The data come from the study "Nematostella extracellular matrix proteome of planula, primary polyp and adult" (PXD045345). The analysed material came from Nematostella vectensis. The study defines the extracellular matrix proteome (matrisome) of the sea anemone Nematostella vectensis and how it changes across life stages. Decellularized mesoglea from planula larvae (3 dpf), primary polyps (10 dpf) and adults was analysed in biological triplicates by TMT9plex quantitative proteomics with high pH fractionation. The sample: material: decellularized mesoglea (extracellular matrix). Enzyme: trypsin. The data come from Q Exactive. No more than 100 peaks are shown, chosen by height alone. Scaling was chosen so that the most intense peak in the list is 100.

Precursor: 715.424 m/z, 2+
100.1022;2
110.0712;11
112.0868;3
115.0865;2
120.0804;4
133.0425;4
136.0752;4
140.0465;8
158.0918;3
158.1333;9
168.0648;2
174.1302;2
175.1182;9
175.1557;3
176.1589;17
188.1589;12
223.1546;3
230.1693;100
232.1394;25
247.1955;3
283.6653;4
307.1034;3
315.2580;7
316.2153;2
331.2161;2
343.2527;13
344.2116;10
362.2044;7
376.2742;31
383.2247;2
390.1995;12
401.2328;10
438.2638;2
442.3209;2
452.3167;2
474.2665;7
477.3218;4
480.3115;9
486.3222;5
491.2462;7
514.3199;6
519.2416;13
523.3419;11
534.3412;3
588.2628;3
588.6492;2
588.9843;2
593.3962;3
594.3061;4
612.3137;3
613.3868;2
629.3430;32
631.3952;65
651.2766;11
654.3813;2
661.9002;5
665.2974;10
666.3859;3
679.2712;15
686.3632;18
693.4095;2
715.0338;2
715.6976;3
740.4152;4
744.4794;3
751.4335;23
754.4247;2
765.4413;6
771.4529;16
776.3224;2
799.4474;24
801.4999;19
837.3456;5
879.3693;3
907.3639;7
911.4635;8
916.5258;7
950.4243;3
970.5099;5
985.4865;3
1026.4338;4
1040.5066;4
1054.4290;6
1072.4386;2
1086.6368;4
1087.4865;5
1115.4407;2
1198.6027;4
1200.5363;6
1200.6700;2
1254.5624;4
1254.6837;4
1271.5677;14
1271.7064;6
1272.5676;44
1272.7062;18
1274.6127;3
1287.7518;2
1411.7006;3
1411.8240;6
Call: [TMT6plex]-NGIDGLPGTK[TMT6plex]
Estimated confidence: very strong, 99%
PTMs: a TMT 6/10/11-plex tag on the N-terminus and a TMT 6/10/11-plex tag on K10
Molecular formula: C57[13C]8H110N14[15N]2O19
Intensity explained: 42%
Cleavages seen: 9 of 9
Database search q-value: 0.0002
Protein: Collagen IV NC1 domain-containing protein (V9GW22)
Protein positions: 1033-1042
Species: Nematostella vectensis
Residues the ladder does not order: none
Assigned peaks:
whole tag: 230.1693
a(1): 316.2153
b(1): 344.2116
y(1): 376.2742
b(2)-H2O: 383.2247
b(2): 401.2328
y(2): 477.3218
a(3): 486.3222
b(3): 514.3199
y(3): 534.3412
b(4)-NH3: 612.3137
y(4)-H2O: 613.3868
b(4): 629.3430
y(4): 631.3952
b(5): 686.3632
y(5): 744.4794
a(6): 771.4529
b(6): 799.4474
y(6): 801.4999
y(7): 916.5258
y(9): 1086.6368